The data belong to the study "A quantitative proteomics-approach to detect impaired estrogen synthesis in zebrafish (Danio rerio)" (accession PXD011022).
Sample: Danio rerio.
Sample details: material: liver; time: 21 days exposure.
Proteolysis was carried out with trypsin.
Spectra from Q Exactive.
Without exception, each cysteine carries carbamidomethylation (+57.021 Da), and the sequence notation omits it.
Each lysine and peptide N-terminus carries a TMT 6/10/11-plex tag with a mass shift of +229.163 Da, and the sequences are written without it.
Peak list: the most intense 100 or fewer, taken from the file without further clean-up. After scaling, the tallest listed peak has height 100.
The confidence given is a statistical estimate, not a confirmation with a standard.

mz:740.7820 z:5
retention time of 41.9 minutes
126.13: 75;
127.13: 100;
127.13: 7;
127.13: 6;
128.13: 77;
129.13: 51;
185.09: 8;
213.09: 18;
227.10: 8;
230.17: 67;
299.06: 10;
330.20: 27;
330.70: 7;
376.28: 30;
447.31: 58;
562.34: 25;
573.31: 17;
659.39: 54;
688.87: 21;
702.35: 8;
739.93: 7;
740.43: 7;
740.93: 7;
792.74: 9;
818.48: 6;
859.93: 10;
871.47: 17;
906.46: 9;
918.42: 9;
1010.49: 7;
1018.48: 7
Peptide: IDDETDTKPEDWDKPENIPDPDAK
Confidence: 90%
Not ruled out: none close
Modified residues: only the fixed ones
Error: -6.4 ppm
Share of listed intensity explained: 91%
Bonds covered: 10 of 23
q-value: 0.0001
From protein: Calreticulin (calr3b, A0A0R4IL29)
Protein's organism: Danio rerio
Order not shown by the fragments: I1-D3, T5-D6, T7-K8, P9-K14, P15-I18, P19-D20
Peak annotations: 126.13: reporter ion, 127.13: reporter ion, 127.13: reporter ion, 127.13: reporter ion, 128.13: reporter ion, 129.13: reporter ion, 185.09: internal PD-CO, 213.09: internal PD, 227.10: internal PE, 230.17: intact tag, 330.20: y4 2+, 330.70: y4 2+ 13C, 376.28: y1, 447.31: y2, 562.34: y3, 573.31: b3, 659.39: y4, 688.87: b8 2+, 702.35: b4, 792.74: b14 3+, 871.47: y6, 918.42: b6